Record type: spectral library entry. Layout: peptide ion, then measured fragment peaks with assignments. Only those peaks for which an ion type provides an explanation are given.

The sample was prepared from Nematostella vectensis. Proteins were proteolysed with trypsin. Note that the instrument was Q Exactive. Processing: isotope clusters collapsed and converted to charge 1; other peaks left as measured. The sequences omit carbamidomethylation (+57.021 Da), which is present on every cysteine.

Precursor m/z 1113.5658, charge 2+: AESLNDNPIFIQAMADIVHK
201.087/242 = b2
201.122/115 = int SL
230.076/112 = int ND
266.160/165 = y2-18
270.110/123 = b3-18
284.171/375 = y2
288.117/172 = b3
383.193/88 = b4-18
383.238/252 = y3
496.322/160 = y4
630.274/212 = b6
682.384/262 = y6
727.291/154 = b7-17
744.324/74 = b7
813.417/142 = y7
884.454/419 = y8
937.425/90 = b9-17
995.489/296 = y9-17
1012.526/736 = y9
1125.600/871 = y10
1272.678/999 = y11
1482.805/983 = y13
Probability correct: 99%